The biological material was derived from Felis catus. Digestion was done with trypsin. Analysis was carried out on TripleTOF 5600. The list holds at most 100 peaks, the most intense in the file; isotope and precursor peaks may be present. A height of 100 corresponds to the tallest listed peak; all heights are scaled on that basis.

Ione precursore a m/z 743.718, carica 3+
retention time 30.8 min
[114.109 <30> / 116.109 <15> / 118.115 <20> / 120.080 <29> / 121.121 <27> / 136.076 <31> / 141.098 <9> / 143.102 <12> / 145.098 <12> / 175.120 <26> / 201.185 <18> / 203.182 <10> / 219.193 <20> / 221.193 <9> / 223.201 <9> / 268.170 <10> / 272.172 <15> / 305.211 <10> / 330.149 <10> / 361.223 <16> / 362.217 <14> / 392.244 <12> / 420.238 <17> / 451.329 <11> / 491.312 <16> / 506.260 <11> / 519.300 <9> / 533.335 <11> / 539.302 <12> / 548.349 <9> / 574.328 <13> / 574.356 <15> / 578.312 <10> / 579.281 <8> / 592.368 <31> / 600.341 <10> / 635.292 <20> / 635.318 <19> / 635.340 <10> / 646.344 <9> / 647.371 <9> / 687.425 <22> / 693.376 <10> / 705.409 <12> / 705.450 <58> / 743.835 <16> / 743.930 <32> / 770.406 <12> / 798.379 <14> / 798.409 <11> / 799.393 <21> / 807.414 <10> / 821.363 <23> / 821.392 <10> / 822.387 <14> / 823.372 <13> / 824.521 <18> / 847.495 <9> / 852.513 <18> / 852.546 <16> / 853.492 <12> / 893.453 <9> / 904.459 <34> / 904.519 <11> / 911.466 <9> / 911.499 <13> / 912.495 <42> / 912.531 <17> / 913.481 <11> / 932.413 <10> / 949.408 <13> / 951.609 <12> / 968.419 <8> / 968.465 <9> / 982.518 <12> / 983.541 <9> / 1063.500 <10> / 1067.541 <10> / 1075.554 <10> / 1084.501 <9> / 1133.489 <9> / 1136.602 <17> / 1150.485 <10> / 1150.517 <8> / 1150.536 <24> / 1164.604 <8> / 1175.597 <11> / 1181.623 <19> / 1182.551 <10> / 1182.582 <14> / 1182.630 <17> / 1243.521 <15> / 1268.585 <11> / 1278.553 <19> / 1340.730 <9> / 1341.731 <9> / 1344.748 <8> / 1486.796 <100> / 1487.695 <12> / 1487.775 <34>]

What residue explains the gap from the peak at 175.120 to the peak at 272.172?
The interval measures 97.052 and matches proline (P), residue mass 97.053.

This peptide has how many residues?
Number of residues: 19.

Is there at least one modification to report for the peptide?
Yes, the peptide carries an iTRAQ 8-plex tag on the N-terminus.

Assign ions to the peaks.
175.12 is y1; 272.17 is y2; 912.50 is y9; 1075.55 is y10; 578.31 is b3; 635.34 is b4; 911.47 is b6; 982.52 is b7; 798.41 is y8-NH3; 1136.60 is b9-H2O; 136.08 is imm(Y); 305.21 is tag ion; 114.11 is reporter; 116.11 is reporter; 118.12 is reporter; 121.12 is reporter

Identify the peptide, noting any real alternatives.
(itraq8)-GSEGYLAATYPAVGQTSPR
Confidence: confident, 99%
Alternative assignments: none

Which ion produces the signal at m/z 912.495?
m/z 912.495 is due to y9, that is, the last 9 residues (PAVGQTSPR), charge 1+.